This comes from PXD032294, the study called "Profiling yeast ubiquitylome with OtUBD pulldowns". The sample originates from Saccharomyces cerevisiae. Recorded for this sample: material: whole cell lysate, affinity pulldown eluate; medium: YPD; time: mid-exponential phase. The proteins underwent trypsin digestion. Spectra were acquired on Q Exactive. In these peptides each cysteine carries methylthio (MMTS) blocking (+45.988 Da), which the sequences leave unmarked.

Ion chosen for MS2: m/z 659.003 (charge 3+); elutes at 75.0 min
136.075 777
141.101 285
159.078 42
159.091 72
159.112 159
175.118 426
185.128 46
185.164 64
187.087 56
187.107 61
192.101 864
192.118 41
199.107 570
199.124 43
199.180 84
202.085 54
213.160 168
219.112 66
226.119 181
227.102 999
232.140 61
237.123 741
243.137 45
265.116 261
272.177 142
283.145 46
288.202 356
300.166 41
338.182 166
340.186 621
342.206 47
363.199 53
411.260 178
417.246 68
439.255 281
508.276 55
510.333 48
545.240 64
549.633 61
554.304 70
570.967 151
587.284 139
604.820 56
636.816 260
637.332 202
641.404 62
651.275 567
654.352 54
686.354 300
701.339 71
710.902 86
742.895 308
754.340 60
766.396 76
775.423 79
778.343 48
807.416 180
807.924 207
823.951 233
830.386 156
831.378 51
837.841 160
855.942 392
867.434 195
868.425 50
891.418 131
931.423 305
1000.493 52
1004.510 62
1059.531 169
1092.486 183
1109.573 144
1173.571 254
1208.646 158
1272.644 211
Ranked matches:
- YTPELVVNKTEM(+15.99)HELR, probability 0.99
Calculated monoisotopic mass: 1973.9881 Da; Matched intensity: 51%; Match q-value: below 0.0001; Order taken from the database: Y1-T2
Assignments: 175.118 [y1]; 288.202 [y2]; 417.246 [y3]; 554.304 [y4]; 701.339 [y5]; 830.386 [y6]; 931.423 [y7]; 1059.531 [y8]; 1173.571 [y9]; 587.284 [y9++]; 1272.644 [y10]; 636.816 [y10++]; 686.354 [y11++]; 742.895 [y12++]; 807.416 [y13++]; 855.942 [y14++]; 570.967 [y14+++]; 265.116 [b2]; 867.434 [y7-CH4SO]; 1109.573 [y9-CH4SO]; 604.820 [y10-CH4SO++]; 654.352 [y11-CH4SO++]; 775.423 [y13-CH4SO++]; 237.123 [a2]; 340.186 [int PEL]; 439.255 [int PELV]; 136.075 [immonium Y]; 807.924 [y13++ isotope]